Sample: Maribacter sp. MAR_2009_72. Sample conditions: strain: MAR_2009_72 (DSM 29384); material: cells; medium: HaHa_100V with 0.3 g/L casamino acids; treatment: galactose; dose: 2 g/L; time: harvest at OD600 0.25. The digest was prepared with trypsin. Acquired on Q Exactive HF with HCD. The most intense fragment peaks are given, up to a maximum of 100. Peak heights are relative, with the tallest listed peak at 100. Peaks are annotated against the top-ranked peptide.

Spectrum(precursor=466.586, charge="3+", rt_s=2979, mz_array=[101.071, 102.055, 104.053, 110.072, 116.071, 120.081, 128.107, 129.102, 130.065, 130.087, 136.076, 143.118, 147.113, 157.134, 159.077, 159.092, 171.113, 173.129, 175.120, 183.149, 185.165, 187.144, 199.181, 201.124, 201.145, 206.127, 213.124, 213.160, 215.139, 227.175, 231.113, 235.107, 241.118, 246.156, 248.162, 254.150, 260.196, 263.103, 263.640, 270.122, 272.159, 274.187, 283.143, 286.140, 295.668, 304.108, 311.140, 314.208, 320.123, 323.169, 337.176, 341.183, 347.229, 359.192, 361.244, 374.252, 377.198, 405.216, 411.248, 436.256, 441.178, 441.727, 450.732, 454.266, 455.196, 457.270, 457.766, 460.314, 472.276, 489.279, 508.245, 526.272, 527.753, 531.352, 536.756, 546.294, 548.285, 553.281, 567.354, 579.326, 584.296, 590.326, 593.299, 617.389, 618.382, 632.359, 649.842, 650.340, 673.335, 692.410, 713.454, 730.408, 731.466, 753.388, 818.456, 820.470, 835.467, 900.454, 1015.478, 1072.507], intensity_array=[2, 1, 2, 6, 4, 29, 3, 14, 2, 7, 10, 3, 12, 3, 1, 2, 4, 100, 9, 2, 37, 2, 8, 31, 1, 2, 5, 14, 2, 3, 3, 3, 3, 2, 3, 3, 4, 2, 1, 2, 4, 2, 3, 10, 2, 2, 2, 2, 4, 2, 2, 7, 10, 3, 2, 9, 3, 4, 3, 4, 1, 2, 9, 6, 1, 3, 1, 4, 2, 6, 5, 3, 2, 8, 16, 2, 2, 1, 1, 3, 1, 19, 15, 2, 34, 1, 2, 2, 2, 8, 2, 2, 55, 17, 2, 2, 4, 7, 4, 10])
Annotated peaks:
120.081 → imm(F)
136.076 → imm(Y)
175.120 → y1
185.165 → a2
213.160 → b2
246.156 → y2
286.140 → internal LGD
295.668 → y5++
320.123 → internal GDF
374.252 → y3
377.198 → y6++
441.727 → y7-H2O++
450.732 → y7++
489.279 → y4
508.245 → y8++
527.753 → y9-H2O++
536.756 → y9++
584.296 → y10-H2O++
590.326 → y5
593.299 → y10++
649.842 → y11++
650.340 → y11++ isotope
753.388 → y6
900.454 → y7
1015.478 → y8
1072.507 → y9
Peptide matches:
1. VLLGDFYTDKAR - almost certain
Elemental formula: C64H100N16O19
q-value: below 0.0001